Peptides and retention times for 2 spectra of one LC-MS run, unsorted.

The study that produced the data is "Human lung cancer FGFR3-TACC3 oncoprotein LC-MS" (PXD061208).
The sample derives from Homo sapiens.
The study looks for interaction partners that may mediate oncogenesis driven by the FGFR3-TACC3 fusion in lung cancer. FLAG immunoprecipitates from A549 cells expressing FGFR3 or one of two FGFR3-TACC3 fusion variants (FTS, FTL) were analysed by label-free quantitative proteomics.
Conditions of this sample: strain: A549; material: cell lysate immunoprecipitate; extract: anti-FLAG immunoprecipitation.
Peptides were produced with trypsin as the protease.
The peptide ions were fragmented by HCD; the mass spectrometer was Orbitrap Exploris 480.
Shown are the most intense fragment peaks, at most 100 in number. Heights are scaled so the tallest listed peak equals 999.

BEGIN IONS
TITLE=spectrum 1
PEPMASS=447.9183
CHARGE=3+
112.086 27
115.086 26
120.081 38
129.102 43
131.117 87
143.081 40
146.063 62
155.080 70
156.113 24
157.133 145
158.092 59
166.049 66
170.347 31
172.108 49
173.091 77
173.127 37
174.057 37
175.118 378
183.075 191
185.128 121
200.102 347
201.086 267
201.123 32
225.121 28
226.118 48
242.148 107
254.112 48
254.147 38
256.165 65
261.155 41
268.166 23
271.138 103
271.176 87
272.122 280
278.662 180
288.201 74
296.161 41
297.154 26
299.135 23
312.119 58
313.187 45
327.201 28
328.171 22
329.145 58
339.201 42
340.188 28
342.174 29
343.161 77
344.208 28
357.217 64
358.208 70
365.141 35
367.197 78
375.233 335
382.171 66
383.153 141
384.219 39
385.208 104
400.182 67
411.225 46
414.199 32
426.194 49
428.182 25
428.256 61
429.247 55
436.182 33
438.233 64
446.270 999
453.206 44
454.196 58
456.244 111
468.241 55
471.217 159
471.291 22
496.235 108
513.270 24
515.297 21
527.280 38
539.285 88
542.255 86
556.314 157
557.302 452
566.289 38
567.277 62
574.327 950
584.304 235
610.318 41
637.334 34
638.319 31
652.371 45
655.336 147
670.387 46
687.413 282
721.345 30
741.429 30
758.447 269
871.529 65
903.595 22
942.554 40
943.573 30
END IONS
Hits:
1. AQAEALALQASLR: near certain
Ion assignments: 446.270 y(4), 574.327 y(5), 557.302 y(5)-NH3, 175.118 y(1), 200.102 b(2), 375.233 y(3), 687.413 y(6), 272.122 int AEA, 758.447 y(7), 201.086 int AE, 584.304 b(6), 183.075 b(2)-NH3, 278.662 y(5)-H2O^2, 471.217 b(5), 556.314 y(5)-H2O, 655.336 b(7), 157.133 int AL-CO, 383.153 b(4)-NH3, 185.128 int AL, 242.148 int LQ, 385.208 int AEAL, 271.138 b(3), 271.176 y(2)-NH3, 173.091 int AE-CO, 288.201 y(2), 358.208 y(3)-NH3, 400.182 b(4), 382.171 b(4)-H2O, 256.165 int ALA, 871.529 y(8), 567.277 b(6)-NH3, 428.256 y(4)-H2O, 158.092 y(1)-NH3, 329.145 int QAE, 429.247 y(4)-NH3, 172.108 a(2), 254.112 b(3)-NH3, 670.387 y(6)-NH3, 313.187 int ALQ, 453.206 b(5)-H2O, 384.219 int ALQA, 566.289 b(6)-H2O, 173.127 int SL-CO, 201.123 int SL, 344.208 y(6)^2, 112.086 imm. R-NH3
RT: 35.9 min

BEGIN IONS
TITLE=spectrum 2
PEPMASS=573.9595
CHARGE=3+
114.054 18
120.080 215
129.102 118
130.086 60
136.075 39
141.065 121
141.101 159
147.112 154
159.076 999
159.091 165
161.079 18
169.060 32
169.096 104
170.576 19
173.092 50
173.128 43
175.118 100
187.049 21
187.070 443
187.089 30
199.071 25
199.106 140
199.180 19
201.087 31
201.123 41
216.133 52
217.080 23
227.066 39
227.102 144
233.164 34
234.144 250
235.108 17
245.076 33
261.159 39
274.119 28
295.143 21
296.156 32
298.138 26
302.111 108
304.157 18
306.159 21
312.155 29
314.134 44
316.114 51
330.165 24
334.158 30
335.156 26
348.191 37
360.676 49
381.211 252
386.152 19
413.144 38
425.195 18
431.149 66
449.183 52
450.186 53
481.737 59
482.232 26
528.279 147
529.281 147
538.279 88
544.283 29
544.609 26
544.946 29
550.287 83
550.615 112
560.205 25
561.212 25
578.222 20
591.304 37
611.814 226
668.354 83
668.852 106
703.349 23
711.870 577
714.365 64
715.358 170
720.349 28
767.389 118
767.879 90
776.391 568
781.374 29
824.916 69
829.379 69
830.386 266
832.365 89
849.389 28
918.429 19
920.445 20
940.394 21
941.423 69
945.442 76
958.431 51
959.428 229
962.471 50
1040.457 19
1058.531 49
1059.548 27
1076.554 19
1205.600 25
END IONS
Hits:
1. APESLFLLEEMRER: near certain
Ion assignments: 711.870 y(11)^2, 776.391 y(12)^2, 611.814 y(9)^2, 120.080 imm. F, 141.101 a(2), 767.389 y(12)-H2O^2, 668.852 y(10)^2 isotope, 169.096 b(2), 175.118 y(1), 767.879 y(12)-NH3^2, 832.365 y(6)-NH3, 538.279 y(8)^2, 668.354 y(10)^2, 945.442 y(7)-NH3, 824.916 y(13)^2, 481.737 y(7)^2, 962.471 y(7), 360.676 y(5)^2, 1058.531 y(8)-NH3, 314.134 int PES, 348.191 int SLF, 591.304 y(4), 296.156 y(4)^2, 312.155 int ESL-H2O, 720.349 y(5), 849.389 y(6), 298.138 b(3), 1205.600 y(9)-NH3, 330.165 int ESL, 304.157 y(2), 425.195 y(6)^2
Another precursor seems to contribute: DAEDWFFSK, charge 2, m/z 572.75; its peaks: 147.112 y(1), 187.070 b(2), 234.144 y(2), 316.114 b(3), 381.211 y(3), 528.279 y(4), 829.379 y(6), 958.431 y(7)
RT: 43.6 min